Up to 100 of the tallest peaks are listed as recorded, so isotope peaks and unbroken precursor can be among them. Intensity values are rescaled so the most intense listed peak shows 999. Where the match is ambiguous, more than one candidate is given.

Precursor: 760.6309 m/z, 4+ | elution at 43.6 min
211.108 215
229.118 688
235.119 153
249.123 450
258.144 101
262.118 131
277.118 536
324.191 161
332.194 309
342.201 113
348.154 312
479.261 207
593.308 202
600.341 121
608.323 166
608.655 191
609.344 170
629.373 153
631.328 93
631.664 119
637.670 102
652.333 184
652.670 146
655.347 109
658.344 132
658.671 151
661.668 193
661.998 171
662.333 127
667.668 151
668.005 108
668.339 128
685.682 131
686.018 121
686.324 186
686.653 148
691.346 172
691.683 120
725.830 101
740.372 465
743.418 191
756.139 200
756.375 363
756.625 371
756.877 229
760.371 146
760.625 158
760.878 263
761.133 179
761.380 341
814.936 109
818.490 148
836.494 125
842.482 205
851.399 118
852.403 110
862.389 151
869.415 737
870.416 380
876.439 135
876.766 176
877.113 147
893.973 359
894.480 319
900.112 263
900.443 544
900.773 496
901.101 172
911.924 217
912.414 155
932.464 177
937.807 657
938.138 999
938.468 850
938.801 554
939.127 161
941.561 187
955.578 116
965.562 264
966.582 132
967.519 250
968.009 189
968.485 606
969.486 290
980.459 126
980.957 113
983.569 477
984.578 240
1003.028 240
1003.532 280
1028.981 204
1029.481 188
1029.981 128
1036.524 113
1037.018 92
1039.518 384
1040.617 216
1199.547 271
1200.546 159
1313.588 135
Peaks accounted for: 211.108 [b2-H2O], 229.118 [b2], 235.119 [internal-PH], 249.123 [internal-EF-CO], 258.144 [y2-NH3], 262.118 [internal-FN], 277.118 [internal-EF], 324.191 [b3-H2O], 332.194 [y3], 342.201 [b3], 479.261 [y4], 593.308 [y5], 600.341 [b11-H2O^2], 609.344 [b11^2], 667.668 [b17^3], 668.005 [b17^3 M+1], 668.339 [b17^3 M+2], 686.324 [y17^3], 686.653 [y17^3 M+1], 691.346 [b18^3], 691.683 [b18^3 M+1], 725.830 [y12^2], 740.372 [y6], 756.139 [precursor-H2O^4], 756.375 [precursor-NH3^4], 756.625 [precursor-NH3^4 M+1], 756.877 [precursor-NH3^4 M+2], 818.490 [b8-H2O], 836.494 [b8], 851.399 [y7-H2O], 852.403 [y7-H2O M+1], 862.389 [y14^2], 869.415 [y7], 870.416 [y7 M+1], 876.439 [y22^3], 876.766 [y22^3 M+1], 900.112 [y23^3], 900.443 [y23^3 M+1], 900.773 [y23^3 M+2], 901.101 [y23^3 M+3], 911.924 [y15^2], 937.807 [y24^3], 938.138 [y24^3 M+1], 938.468 [y24^3 M+2], 938.801 [y24^3 M+3], 955.578 [a9], 965.562 [b9-H2O], 968.485 [y8], 969.486 [y8 M+1], 980.459 [y16^2], 980.957 [y16^2 M+1], 983.569 [b9], 984.578 [b9 M+1], 1028.981 [y17^2], 1029.481 [y17^2 M+1], 1029.981 [y17^2 M+2], 1036.524 [b18^2], 1037.018 [b18^2 M+1], 1039.518 [y9], 1199.547 [y10], 1200.546 [y10 M+1], 1313.588 [y11]
Best match: EVLAGRPLFPHVLC[Carbamidomethyl]HNC[Carbamidomethyl]AVEFNFGQK
Estimated confidence: near certain, 99%
Mods: carbamidomethylation on C14 and carbamidomethylation on C17 | Molecular formula: C137H207N39O36S2 | Calculated mass: 3038.5007 Da | Error: -2.1 ppm | Bond coverage: 18 of 25 | Source protein: Heterogeneous nuclear ribonucleoprotein U (HNRNPU, Q00839) | Residues: 437-462 | Organism: Homo sapiens | Measured neutral mass: 3038.494 Da

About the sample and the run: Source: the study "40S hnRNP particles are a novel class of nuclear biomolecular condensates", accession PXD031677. The biological material was derived from Homo sapiens. Protein cleavage by trypsin.